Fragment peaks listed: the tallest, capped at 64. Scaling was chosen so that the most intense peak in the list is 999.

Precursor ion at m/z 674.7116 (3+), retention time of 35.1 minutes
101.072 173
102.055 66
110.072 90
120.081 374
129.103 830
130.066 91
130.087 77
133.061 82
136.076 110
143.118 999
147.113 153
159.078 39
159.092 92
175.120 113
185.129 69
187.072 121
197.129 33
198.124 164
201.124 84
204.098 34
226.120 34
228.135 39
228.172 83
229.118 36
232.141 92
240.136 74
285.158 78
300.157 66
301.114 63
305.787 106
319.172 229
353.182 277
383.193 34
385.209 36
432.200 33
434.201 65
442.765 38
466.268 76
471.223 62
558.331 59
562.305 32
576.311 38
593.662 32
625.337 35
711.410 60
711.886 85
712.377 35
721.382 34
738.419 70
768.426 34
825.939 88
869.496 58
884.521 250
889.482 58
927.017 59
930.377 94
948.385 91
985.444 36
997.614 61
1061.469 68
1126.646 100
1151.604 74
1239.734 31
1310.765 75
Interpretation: (cam)-LNGEIQALELPQKAEALK - 0.75; else LNGE(cam)IQALELPQKAEALK - 0.15
The peaks do not settle the modification site.
Source protein: Apolipoprotein B-100 (APOB, P04114)
Species: Homo sapiens
Fragment matches (best match):
| m/z | ion |
|---|---|
| 101.07 | Q immonium |
| 102.06 | E immonium |
| 129.10 | y1-H2O+ |
| 130.09 | y1-NH3+ |
| 143.12 | a1+ |
| 147.11 | y1+ |
| 285.16 | b2+ |
| 300.16 | int GEI |
| 301.11 | int NGE |
| 385.21 | int AEAL |
| 442.77 | y8++ |
| 471.22 | b4+ |
| 625.34 | int PQKAEA |
| 711.41 | y13-NH3++ |
| 869.50 | y16++ |
| 884.52 | y8+ |
| 997.61 | y9+ |
| 1126.65 | y10+ |
| 1239.73 | y11+ |
| 1310.77 | y12+ |

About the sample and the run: Sample species: Homo sapiens. Sample conditions: material: HDL from plasma; clinical group: healthy control (potential kidney donor). Protease used: trypsin. Data acquired on Q Exactive.